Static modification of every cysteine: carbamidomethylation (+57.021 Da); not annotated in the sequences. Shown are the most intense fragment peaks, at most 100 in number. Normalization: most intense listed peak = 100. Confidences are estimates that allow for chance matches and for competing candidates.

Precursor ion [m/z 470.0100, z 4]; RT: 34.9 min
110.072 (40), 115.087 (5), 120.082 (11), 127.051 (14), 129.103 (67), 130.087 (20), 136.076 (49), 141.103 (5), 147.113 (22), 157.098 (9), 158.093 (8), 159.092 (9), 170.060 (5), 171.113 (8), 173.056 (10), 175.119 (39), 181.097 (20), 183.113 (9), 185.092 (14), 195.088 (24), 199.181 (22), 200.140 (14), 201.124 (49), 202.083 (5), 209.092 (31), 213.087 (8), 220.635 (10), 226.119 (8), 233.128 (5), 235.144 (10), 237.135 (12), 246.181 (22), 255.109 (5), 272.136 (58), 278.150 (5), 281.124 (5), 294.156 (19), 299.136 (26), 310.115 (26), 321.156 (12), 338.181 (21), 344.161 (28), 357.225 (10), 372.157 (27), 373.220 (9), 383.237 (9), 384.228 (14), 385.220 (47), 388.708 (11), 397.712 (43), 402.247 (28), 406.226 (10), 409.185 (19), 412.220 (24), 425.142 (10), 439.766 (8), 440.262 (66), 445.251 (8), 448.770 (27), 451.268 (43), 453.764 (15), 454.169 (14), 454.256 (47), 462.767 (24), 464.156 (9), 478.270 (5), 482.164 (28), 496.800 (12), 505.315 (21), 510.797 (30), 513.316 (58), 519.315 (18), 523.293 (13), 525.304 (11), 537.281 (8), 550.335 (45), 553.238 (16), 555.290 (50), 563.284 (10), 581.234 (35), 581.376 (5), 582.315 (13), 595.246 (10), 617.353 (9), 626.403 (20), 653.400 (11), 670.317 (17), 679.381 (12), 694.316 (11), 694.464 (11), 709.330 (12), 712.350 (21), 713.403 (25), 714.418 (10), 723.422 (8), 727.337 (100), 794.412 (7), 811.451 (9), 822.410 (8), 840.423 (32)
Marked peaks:
  147.113 y1+
  246.181 y2+
  383.237 y3+
  440.262 y4+
  220.635 y4++
  555.290 y5+
  278.150 y5++
  670.317 y6+
  727.337 y7+
  840.423 y8+
  272.136 b2+
  385.220 b3+
  513.316 b4+
  811.451 b7+
  406.226 b7++
  462.767 b8++
  519.315 b9++
  129.103 y1-H2O+
  130.087 y1-NH3+
  537.281 y5-H2O+
  709.330 y7-H2O+
  822.410 y8-H2O+
  255.109 b2-NH3+
  794.412 b7-NH3+
  397.712 b7-NH3++
  453.764 b8-H2O++
  454.256 b8-NH3++
  510.797 b9-NH3++
  357.225 a3+
  157.098 internal PS-CO
  171.113 internal LG
  173.056 internal GD
  185.092 internal PS
  195.088 internal GH
  202.083 internal SN
  237.135 internal HV
  281.124 internal PSN-H2O
  294.156 internal GHV
  299.136 internal PSN
  310.115 internal DGH
  409.185 internal DGHV
  412.220 internal PSNL
  425.142 internal DDGH
  525.304 internal PSNLL
  110.072 H immonium
Candidate: RDIKPSNLLLGDDGHVK (99%)
PTMs: none | Error: -3.1 ppm | Matched intensity: 54% | Organism: Homo sapiens | Neutral mass: 1876.011 Da | Residues the ladder does not order: R1-D2, P5-N7

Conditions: The sample was sourced from Homo sapiens. Frag. method: HCD.